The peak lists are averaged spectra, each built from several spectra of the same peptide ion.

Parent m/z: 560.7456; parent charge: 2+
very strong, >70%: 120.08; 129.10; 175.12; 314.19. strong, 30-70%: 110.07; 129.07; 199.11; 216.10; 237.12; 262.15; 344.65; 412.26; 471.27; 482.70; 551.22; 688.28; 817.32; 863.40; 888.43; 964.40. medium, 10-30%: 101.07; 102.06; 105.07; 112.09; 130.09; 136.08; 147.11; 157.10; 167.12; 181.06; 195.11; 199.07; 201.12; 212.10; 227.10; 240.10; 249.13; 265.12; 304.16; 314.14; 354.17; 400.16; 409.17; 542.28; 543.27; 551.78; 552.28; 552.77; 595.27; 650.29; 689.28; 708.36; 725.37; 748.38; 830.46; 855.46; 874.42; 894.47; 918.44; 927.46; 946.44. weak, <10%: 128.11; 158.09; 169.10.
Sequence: GVFEHC(cam)ESR [99%]
Intensity explained: 41%
Assignments: 102.06 [imm. E]; 110.07 [imm. H]; 112.09 [imm. R-NH3]; 120.08 [imm. F]; 129.10 [a2]; 157.10 [b2]; 158.09 [y1-NH3]; 175.12 [y1]; 262.15 [y2]; 304.16 [b3]; 344.65 [y5^2]; 400.16 [y6-H2O^2]; 409.17 [y6^2]; 482.70 [y7^2]; 551.22 [y4]; 688.28 [y5]; 689.28 [y5 isotope]; 817.32 [y6]; 964.40 [y7]

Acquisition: The analysed material came from Escherichia coli. The fragments were produced by HCD.